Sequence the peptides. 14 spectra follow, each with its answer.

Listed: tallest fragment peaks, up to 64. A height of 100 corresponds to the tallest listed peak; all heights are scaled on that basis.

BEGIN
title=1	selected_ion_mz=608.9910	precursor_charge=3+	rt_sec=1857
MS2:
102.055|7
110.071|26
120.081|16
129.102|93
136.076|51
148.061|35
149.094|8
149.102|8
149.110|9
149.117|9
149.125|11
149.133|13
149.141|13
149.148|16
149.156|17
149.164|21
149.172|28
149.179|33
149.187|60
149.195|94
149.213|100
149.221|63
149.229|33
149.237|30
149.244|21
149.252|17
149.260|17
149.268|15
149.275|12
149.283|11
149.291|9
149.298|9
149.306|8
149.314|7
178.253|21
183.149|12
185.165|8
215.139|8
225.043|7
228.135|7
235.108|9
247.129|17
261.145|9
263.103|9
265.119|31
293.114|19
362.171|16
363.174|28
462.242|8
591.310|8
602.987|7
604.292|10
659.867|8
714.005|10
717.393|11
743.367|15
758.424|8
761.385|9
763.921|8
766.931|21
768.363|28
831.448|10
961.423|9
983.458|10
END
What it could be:
* YETLKDTSEKLKQLE | 90%
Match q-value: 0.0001; Species: Homo sapiens
Fragment annotation: y1 at 148.061; y2 at 261.145; y11++ at 659.867; y13++ at 766.931; y14++ at 831.448; b2 at 293.114; y13-NH3++ at 758.424; a2 at 265.119; precursor-H2O+++ at 602.987; imm E at 102.055; imm Y at 136.076

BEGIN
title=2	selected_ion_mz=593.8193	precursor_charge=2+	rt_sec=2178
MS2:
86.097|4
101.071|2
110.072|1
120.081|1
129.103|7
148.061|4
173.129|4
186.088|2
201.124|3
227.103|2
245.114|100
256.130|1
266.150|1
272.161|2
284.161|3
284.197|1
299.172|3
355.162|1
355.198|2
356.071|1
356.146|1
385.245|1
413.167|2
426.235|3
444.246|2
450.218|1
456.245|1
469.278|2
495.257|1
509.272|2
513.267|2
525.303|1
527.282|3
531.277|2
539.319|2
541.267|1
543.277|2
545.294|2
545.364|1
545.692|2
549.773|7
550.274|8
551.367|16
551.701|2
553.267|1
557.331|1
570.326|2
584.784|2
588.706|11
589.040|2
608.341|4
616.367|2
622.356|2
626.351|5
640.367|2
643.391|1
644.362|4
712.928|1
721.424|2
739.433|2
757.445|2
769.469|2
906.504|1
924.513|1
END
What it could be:
* VTTATGLLGQPE | 99%
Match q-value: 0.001; Species: Homo sapiens
Fragment annotation: y1 at 148.061; y2 at 245.114; y5 at 543.277; b2 at 201.124; b6 at 531.277; b7 at 644.362; b8 at 757.445; y2-H2O at 227.103; y3-H2O at 355.162; y3-NH3 at 356.146; y4-NH3 at 413.167; b3-H2O at 284.161; b4-H2O at 355.198; b5-H2O at 456.245; b6-H2O at 513.267; b7-H2O at 626.351; b8-H2O at 739.433; b10-H2O at 924.513; a2 at 173.129; a7 at 616.367; internal GQ at 186.088; internal TGL at 272.161; internal GLL at 284.197; internal LGQ at 299.172; internal TGLL at 385.245; imm L/I at 86.097; imm Q at 101.071

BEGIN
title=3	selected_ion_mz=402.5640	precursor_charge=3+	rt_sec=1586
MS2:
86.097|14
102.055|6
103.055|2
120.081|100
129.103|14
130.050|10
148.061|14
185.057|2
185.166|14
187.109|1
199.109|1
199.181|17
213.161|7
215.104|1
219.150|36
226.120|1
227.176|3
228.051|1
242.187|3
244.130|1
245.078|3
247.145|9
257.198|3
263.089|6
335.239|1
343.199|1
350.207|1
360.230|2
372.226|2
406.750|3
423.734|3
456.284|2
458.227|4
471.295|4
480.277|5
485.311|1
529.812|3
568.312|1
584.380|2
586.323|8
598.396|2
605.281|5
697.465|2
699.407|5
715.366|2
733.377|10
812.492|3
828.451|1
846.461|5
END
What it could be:
* FVLIKKDVDE | 99%
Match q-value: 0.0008; Species: Homo sapiens
Fragment annotation: y1 at 148.061; y2 at 263.089; y5 at 605.281; y6 at 733.377; y7 at 846.461; y7++ at 423.734; y8++ at 480.277; b2 at 247.145; b3 at 360.230; y1-H2O at 130.050; y2-H2O at 245.078; y6-H2O at 715.366; y7-H2O at 828.451; b5-NH3 at 584.380; a2 at 219.150; internal VL-CO at 185.166; internal DV-CO at 187.109; internal LI-CO at 199.181; internal VL at 213.161; internal DV at 215.104; internal LI at 227.176; internal IK at 242.187; internal KD at 244.130; internal KK at 257.198; internal KDV at 343.199; internal KKD at 372.226; internal KDVD at 458.227; internal KKDV at 471.295; internal IKKD at 485.311; imm L/I at 86.097; imm E at 102.055; imm F at 120.081

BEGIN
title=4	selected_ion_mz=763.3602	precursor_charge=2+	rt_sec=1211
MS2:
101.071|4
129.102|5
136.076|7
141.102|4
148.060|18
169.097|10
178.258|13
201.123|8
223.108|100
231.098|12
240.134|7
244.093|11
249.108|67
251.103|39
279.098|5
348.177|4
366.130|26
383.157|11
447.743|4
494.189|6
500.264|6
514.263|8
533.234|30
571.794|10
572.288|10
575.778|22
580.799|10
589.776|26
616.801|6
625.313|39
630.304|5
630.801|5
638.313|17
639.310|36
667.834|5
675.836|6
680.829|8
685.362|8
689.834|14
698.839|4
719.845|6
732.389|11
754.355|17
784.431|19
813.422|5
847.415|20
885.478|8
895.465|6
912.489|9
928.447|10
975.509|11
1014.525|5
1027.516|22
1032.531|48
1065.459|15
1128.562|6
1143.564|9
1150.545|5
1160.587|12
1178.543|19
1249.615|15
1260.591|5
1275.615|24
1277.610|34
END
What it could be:
* SYDQGKDRDLVTE | 99%
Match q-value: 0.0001; Species: Homo sapiens
Fragment annotation: y1 at 148.060; y2 at 249.108; y3 at 348.177; y6 at 732.389; y7 at 847.415; y8 at 975.509; y9 at 1032.531; y10 at 1160.587; y10++ at 580.799; y11 at 1275.615; y11++ at 638.313; y12++ at 719.845; b2 at 251.103; b3 at 366.130; b4 at 494.189; b9 at 1065.459; b9++ at 533.234; b10 at 1178.543; b10++ at 589.776; b11 at 1277.610; b11++ at 639.310; b12++ at 689.834; y2-H2O at 231.098; y9-H2O at 1014.525; y10-NH3 at 1143.564; y10-H2O++ at 571.794; y10-NH3++ at 572.288; b11-NH3 at 1260.591; b11-H2O++ at 630.304; b11-NH3++ at 630.801; b12-H2O++ at 680.829; a2 at 223.108; a10 at 1150.545; a11 at 1249.615; precursor-H2O++ at 754.355; internal VT at 201.123; internal DQ at 244.093; internal YD at 279.098; imm Q at 101.071; imm Y at 136.076

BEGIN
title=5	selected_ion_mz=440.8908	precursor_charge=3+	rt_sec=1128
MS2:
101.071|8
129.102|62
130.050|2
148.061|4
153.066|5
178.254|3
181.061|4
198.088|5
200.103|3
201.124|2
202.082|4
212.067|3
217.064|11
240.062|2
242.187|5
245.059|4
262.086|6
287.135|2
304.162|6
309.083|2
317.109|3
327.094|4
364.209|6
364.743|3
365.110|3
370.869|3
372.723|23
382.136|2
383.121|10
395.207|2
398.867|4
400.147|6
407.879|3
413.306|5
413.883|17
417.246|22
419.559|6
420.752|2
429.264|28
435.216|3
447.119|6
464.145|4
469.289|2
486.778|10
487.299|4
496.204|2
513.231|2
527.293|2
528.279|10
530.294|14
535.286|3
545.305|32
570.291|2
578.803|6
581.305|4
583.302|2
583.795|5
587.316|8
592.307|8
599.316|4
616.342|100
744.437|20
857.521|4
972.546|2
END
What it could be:
* M[+15.9949]NSDLKAQLRE | 99%
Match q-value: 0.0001; Species: Homo sapiens
Fragment annotation: y1 at 148.061; y2 at 304.162; y3 at 417.246; y4 at 545.305; y5 at 616.342; y6 at 744.437; y6++ at 372.723; y7 at 857.521; y7++ at 429.264; y8 at 972.546; y8++ at 486.778; y9++ at 530.294; b2 at 262.086; b4 at 464.145; y1-H2O at 130.050; y2-NH3 at 287.135; y4-H2O at 527.293; y4-NH3 at 528.279; y5-NH3 at 599.316; y6-NH3++ at 364.209; y7-NH3++ at 420.752; b2-CH4SO at 198.088; b2-NH3 at 245.059; b4-CH4SO at 400.147; b4-NH3 at 447.119; b5-CH4SO at 513.231; precursor-CH4SO+++ at 419.559; precursor-NH3+++ at 435.216; internal AQ at 200.103; internal NS at 202.082; internal LK at 242.187; internal NSD at 317.109; internal AQLR at 469.289; imm Q at 101.071

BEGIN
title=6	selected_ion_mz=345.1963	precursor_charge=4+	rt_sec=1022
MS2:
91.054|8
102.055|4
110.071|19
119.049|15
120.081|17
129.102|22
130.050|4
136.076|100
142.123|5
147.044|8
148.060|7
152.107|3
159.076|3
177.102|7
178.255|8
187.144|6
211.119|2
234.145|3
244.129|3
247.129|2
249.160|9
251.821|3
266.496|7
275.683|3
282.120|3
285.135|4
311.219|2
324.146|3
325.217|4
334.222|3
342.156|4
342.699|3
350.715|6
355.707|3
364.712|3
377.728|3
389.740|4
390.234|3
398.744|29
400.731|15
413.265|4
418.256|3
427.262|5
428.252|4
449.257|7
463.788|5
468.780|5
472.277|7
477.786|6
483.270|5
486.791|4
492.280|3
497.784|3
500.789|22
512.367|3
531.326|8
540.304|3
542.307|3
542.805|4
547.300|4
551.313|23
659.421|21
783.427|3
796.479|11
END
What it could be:
* YLTGFHKRKVE | 99%
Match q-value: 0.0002; Species: Homo sapiens
Fragment annotation: y1 at 148.060; y2 at 247.129; y4 at 531.326; y5 at 659.421; y6 at 796.479; y6++ at 398.744; y7++ at 472.277; y8++ at 500.789; y9++ at 551.313; y1-H2O at 130.050; y6-H2O++ at 389.740; y6-NH3++ at 390.234; y8-NH3++ at 492.280; y9-H2O++ at 542.307; y9-NH3++ at 542.805; a2 at 249.160; internal TG at 159.076; internal FH at 285.135; internal GFH at 342.156; internal KRKV at 512.367; imm E at 102.055; imm H at 110.071; imm F at 120.081; imm Y at 136.076

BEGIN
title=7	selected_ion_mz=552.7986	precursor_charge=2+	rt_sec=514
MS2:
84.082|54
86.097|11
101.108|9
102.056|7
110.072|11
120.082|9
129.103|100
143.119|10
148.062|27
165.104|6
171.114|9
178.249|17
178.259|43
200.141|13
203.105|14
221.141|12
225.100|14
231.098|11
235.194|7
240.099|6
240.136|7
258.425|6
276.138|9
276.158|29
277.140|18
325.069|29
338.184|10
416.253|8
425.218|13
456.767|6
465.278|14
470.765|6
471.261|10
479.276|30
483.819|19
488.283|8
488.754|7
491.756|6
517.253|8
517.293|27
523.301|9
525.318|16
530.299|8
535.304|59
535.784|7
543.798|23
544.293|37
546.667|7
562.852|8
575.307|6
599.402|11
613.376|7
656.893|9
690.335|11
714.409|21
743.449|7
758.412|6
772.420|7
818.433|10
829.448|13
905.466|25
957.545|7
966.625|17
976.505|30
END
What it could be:
* KASKDKEGLE | 99%
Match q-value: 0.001; Species: Homo sapiens
Fragment annotation: y1 at 148.062; y5 at 575.307; y6 at 690.335; y7 at 818.433; y8 at 905.466; y9 at 976.505; y9++ at 488.754; b2 at 200.141; b5 at 530.299; b9 at 957.545; b9++ at 479.276; b9-NH3++ at 470.765; a1 at 101.108; precursor-H2O++ at 543.798; precursor-NH3++ at 544.293; imm K-NH3 at 84.082; imm L/I at 86.097; imm E at 102.056

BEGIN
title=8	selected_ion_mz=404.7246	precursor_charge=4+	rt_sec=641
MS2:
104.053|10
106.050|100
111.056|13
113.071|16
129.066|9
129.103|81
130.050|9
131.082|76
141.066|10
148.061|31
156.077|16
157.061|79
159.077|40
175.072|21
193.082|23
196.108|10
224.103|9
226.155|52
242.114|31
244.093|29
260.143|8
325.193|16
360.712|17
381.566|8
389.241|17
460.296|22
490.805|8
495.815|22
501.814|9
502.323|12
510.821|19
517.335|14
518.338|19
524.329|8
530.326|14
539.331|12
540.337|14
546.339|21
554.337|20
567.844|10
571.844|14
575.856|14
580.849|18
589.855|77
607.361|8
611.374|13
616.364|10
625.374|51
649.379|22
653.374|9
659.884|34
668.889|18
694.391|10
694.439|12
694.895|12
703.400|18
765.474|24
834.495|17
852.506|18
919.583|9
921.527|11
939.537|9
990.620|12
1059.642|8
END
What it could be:
* GTTPKPKRAAVAASSSS | 90%
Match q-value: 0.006; Species: Homo sapiens
Fragment annotation: y1 at 106.050; y2 at 193.082; b2 at 159.077; b11++ at 554.337; b12++ at 589.855; b13++ at 625.374; b14++ at 668.889; y2-H2O at 175.072; b2-H2O at 141.066; b3-H2O at 242.114; b12-H2O++ at 580.849; b13-H2O++ at 616.364; b14-H2O++ at 659.884; b15-H2O++ at 703.400; a2 at 131.082; internal PKRAA at 524.329

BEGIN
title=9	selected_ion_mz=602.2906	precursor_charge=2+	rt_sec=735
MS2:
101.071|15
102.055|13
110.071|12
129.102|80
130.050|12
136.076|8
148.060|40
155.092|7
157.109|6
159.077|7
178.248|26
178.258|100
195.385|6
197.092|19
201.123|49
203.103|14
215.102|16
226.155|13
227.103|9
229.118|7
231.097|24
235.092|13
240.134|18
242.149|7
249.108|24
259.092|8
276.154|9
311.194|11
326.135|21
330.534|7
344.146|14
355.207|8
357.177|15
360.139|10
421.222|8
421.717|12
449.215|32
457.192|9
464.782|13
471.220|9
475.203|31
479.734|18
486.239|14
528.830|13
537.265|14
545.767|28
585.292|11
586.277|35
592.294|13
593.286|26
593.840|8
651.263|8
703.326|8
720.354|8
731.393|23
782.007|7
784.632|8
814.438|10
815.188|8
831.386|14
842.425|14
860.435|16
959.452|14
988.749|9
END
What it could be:
* [+42.0106]-ATEEKKPETE | 99%
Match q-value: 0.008; Species: Homo sapiens
Fragment annotation: y1 at 148.060; y2 at 249.108; y4 at 475.203; y6 at 731.393; y7 at 860.435; y9++ at 545.767; b2 at 215.102; b3 at 344.146; y1-H2O at 130.050; y2-H2O at 231.097; y3-H2O at 360.139; y4-H2O at 457.192; y5-H2O at 585.292; y5-NH3 at 586.277; y7-H2O at 842.425; y7-H2O++ at 421.717; y8-H2O++ at 486.239; b2-H2O at 197.092; b3-H2O at 326.135; precursor-H2O++ at 593.286; imm E at 102.055

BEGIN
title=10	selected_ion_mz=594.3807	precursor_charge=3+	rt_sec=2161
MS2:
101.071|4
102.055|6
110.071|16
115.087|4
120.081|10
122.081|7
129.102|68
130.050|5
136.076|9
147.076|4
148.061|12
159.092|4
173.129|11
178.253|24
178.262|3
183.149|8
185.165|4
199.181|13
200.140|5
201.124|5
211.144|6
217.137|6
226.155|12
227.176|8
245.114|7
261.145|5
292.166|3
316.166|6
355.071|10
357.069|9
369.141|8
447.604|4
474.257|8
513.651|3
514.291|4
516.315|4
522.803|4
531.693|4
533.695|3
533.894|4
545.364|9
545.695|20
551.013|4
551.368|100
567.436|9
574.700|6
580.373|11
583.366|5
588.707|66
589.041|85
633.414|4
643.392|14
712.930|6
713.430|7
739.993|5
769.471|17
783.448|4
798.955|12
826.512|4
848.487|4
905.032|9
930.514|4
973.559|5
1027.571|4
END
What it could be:
* LLIRKLPFQRLVRE | 90%
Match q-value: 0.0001
Fragment annotation: y1 at 148.061; y4 at 516.315; y8++ at 522.803; y10++ at 643.392; b2 at 227.176; b10++ at 633.414; y1-H2O at 130.050; y6-NH3 at 783.448; y7-NH3 at 930.514; y8-NH3 at 1027.571; y8-NH3++ at 514.291; y11-NH3++ at 712.930; y12-NH3++ at 769.471; a2 at 199.181; precursor-NH3+++ at 588.707; imm Q at 101.071; imm E at 102.055; imm F at 120.081; precursor-NH3+++ 13C at 589.041; y11-NH3++ 13C at 713.430

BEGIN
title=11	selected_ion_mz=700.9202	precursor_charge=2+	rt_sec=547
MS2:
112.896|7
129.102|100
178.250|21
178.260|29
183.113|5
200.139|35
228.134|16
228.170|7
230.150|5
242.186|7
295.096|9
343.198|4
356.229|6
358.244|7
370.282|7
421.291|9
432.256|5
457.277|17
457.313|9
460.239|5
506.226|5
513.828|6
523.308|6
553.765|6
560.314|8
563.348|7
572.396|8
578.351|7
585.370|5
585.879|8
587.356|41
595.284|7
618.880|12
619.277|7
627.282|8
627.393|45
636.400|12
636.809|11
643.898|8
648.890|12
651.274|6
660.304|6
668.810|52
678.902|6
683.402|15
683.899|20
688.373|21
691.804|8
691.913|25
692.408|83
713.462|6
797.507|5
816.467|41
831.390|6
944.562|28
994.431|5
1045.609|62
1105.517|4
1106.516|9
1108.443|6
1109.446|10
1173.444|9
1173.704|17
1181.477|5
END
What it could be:
* NLKTKKQQRKE | 99%
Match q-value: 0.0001; Species: Homo sapiens
Fragment annotation: y3 at 432.256; y4 at 560.314; y5 at 688.373; y6 at 816.467; y7 at 944.562; y8 at 1045.609; y8++ at 523.308; y9 at 1173.704; y9++ at 587.356; y10++ at 643.898; b2 at 228.134; b3 at 356.229; b4 at 457.277; b5 at 585.370; b6 at 713.462; b9++ at 563.348; b10++ at 627.393; y9-H2O++ at 578.351; b10-NH3++ at 618.880; a2 at 200.139; precursor-H2O++ at 691.913; precursor-NH3++ at 692.408; internal KT at 230.150; internal LK at 242.186; internal KTK at 358.244

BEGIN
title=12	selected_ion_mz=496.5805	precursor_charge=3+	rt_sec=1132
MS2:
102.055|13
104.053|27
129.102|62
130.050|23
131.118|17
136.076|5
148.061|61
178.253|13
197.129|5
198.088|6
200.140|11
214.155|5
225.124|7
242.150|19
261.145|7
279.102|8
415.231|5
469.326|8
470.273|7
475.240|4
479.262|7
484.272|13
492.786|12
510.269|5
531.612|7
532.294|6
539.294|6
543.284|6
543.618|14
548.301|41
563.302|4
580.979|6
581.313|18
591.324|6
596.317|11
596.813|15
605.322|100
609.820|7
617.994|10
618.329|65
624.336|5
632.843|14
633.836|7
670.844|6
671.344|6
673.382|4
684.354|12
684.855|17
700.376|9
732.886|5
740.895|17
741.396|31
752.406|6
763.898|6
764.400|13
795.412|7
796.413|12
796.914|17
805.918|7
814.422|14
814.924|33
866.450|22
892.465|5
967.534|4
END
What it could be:
* GSAKAERPGLQNME | 90%
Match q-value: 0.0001; Species: Homo sapiens
Fragment annotation: y1 at 148.061; y2 at 279.102; b5 at 415.231; b7 at 700.376; b10 at 967.534; b10++ at 484.272; b11++ at 548.301; b12++ at 605.322; b13++ at 670.844; y1-H2O at 130.050; b3-H2O at 198.088; b11-H2O++ at 539.294; b12-H2O++ at 596.317; b12-NH3++ at 596.813; internal PGLQN at 510.269; imm E at 102.055; imm M at 104.053; b13++ 13C at 671.344

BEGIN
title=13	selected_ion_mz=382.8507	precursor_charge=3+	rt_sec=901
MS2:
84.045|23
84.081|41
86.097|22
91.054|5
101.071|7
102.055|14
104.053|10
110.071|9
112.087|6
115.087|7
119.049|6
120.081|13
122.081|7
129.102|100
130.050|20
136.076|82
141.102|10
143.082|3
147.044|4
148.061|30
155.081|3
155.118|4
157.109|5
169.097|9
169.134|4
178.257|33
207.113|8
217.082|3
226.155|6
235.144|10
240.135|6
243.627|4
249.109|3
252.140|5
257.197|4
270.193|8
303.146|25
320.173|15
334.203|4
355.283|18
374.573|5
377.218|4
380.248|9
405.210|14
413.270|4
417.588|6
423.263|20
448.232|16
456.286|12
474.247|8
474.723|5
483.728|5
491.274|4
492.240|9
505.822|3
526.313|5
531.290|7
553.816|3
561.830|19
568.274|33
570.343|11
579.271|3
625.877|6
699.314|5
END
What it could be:
* YRQMYRTE | 99%
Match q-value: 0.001; Species: Homo sapiens
Fragment annotation: y1 at 148.061; y2 at 249.109; y3 at 405.210; y4 at 568.274; y5 at 699.314; y7++ at 492.240; b2 at 320.173; b3 at 448.232; b4 at 579.271; y1-H2O at 130.050; y7-NH3++ at 483.728; b2-NH3 at 303.146; imm E-H2O at 84.045; imm Q at 101.071; imm E at 102.055; imm M at 104.053; imm R-NH3 at 112.087; imm Y at 136.076

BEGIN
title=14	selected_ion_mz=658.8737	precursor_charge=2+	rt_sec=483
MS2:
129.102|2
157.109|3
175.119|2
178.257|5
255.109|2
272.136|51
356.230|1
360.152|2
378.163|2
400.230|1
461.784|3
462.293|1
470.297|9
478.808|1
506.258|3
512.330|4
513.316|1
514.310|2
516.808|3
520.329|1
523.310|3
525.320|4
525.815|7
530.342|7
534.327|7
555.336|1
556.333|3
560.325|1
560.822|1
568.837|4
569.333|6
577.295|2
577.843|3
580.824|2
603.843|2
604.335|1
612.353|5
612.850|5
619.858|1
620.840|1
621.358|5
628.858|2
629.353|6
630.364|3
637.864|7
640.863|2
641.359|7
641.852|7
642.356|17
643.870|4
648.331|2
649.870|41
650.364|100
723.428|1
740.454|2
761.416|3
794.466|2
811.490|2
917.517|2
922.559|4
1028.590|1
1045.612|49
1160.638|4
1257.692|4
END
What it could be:
* RDKRLAAKQSSG | 99%
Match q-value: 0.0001
Fragment annotation: y4 at 378.163; y5 at 506.258; y6 at 577.295; y7 at 648.331; y8 at 761.416; y9 at 917.517; y10 at 1045.612; y10++ at 523.310; y11 at 1160.638; y11++ at 580.824; b2 at 272.136; b3 at 400.230; b4 at 556.333; b6 at 740.454; b7 at 811.490; b8++ at 470.297; b9++ at 534.327; b10++ at 577.843; b11++ at 621.358; y4-H2O at 360.152; y10-NH3 at 1028.590; y10-H2O++ at 514.310; b2-NH3 at 255.109; b6-NH3 at 723.428; b7-NH3 at 794.466; b8-NH3 at 922.559; b8-NH3++ at 461.784; b9-H2O++ at 525.320; b9-NH3++ at 525.815; b10-H2O++ at 568.837; b10-NH3++ at 569.333; b11-H2O++ at 612.353; b11-NH3++ at 612.850; precursor-H2O++ at 649.870; precursor-NH3++ at 650.364; internal DKRL at 513.316

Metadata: Organism(s): Homo sapiens. The study examines how ACAD10 and ACAD11 metabolize 4-hydroxy fatty acids and how ACAD10 is internally cleaved during maturation. This dataset contains proteomic analysis of HA-tagged ACAD10 pulled down from HepG2 cells, used to map the internal cleavage site of ACAD10 by searching with trypsin or GluC (semi-specific) digestion settings. Sample conditions: material: cell lysate affinity pull-down; extract: anti-HA pull-down. Digestion of the proteins employed Glu-C. For these measurements the instrument was Orbitrap Fusion Lumos and fragmentation was done by HCD.